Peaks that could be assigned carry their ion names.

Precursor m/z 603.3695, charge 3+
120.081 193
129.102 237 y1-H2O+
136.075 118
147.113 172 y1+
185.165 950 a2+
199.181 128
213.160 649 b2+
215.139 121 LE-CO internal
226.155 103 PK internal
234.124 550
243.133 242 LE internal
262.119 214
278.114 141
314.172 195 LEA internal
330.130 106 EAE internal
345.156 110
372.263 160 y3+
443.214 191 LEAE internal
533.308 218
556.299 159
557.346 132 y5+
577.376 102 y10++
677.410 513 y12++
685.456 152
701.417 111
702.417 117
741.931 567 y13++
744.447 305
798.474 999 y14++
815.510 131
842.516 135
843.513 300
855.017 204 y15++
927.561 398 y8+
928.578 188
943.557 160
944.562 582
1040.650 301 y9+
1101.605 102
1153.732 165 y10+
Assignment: VLLEAELLELKANPKK, probability 99%
Precursor error: +2.6 ppm | Bond coverage: 10 of 15 | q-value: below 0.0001 | From protein: Translation initiation factor IF-2 (infB, F0RCH9) | Observed mass: 1807.087 Da

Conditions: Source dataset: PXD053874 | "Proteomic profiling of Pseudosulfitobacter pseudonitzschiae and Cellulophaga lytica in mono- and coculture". Species in the dataset: Cellulophaga lytica and Pseudosulfitobacter pseudonitzschiae. Conditions of this sample: material: cells from agar colonies; medium: RMAR agar (1.2% agar). Proteins were subjected to digestion with trypsin. The measurements used Orbitrap Exploris 480 as the mass spectrometer and HCD for fragmentation.